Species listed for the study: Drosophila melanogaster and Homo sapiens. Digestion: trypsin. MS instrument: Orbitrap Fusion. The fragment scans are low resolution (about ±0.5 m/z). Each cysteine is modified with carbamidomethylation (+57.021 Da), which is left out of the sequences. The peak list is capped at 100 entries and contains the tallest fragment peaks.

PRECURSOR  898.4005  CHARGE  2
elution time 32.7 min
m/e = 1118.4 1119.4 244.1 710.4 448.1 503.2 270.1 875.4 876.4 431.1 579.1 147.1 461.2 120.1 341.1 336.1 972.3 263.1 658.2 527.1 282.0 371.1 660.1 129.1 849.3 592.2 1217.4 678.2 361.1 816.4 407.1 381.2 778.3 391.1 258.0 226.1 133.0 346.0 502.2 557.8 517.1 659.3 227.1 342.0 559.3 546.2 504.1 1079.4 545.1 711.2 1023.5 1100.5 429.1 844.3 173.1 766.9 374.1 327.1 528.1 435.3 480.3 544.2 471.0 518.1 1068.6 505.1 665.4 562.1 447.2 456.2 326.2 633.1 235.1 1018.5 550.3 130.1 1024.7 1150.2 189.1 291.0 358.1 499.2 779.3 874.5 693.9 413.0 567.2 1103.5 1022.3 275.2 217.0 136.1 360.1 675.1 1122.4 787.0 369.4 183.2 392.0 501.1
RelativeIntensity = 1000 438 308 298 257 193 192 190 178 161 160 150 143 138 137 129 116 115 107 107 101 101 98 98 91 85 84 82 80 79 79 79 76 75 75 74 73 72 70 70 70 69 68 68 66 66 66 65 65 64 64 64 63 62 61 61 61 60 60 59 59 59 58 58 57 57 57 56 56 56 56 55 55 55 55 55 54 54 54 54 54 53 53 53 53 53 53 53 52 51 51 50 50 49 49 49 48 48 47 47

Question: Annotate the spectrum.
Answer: 147.1 [y1]; 275.2 [y2]; 461.2 [y3]; 592.2 [y4]; 778.3 [y5]; 849.3 [y6]; 1118.4 [y9]; 1217.4 [y10]; 244.1 [b2]; 391.1 [b3]; 448.1 [b4]; 579.1 [b5]; 678.2 [b6]; 1018.5 [b10]; 129.1 [y1-H2O]; 1100.5 [y9-H2O]; 226.1 [b2-H2O]; 374.1 [b3-NH3]; 431.1 [b4-NH3]; 562.1 [b5-NH3]; 660.1 [b6-H2O]; 120.1 [immonium F]; 1119.4 [y9 isotope]

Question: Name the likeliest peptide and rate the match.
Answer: DQFGMVPGDAWMWQK [0.99]

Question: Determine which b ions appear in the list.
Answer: b2, b3, b4, b5, b6 and b10.

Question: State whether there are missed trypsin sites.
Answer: There are none.

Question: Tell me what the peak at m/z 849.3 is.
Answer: The m/z 849.3 peak is y6, meaning the last 6 residues (AWMWQK), charge 1+.